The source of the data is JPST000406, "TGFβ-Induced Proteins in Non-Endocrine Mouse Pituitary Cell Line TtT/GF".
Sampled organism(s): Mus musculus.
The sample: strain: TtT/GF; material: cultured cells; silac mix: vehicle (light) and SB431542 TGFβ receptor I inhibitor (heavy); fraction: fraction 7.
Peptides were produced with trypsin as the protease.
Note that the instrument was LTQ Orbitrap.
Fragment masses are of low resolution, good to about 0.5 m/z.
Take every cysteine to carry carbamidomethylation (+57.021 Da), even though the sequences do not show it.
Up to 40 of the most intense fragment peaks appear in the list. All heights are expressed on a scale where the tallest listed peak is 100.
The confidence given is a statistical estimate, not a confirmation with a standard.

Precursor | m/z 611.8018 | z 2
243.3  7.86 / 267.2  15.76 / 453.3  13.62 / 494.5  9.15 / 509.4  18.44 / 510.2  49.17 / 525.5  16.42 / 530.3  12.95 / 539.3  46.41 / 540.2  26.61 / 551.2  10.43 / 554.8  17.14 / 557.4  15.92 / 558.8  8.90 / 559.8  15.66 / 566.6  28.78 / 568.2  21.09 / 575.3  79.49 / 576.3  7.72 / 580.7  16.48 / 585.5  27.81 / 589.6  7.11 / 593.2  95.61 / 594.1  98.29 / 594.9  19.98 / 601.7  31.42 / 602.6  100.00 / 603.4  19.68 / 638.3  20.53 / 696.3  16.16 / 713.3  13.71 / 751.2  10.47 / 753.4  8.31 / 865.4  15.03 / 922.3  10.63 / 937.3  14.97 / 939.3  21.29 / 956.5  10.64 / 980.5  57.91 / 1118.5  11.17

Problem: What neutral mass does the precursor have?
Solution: The expression (m/z − 1.00728) × 2 evaluates to 1221.589 Da.

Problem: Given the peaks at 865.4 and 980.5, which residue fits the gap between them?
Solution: It works out to 115.1, which fits aspartate (D) (residue mass 115.0).

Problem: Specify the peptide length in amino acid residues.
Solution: The peptide is 10 residues long.

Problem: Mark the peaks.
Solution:
267.2 y2 +NK[Label:13C(6)]
453.3 y3 +W
510.2 y4 +G
638.3 y5 +Q
865.4 y7 +NL
980.5 y8 +D
554.8 y9(2+) +Q
243.3 b2 +NQ
713.3 b6
956.5 b8 +GW
568.2 b5-NH3
696.3 b6-NH3
753.4 b7-NH3
602.6 parent-H2O(2+)

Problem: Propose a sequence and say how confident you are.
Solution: NQDNLQGWNK[Label:13C(6)] (0.99)

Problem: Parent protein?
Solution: UMP-CMP kinase (Cmpk1, Q9DBP5), residues 97 to 106.

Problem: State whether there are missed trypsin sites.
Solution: Zero missed sites.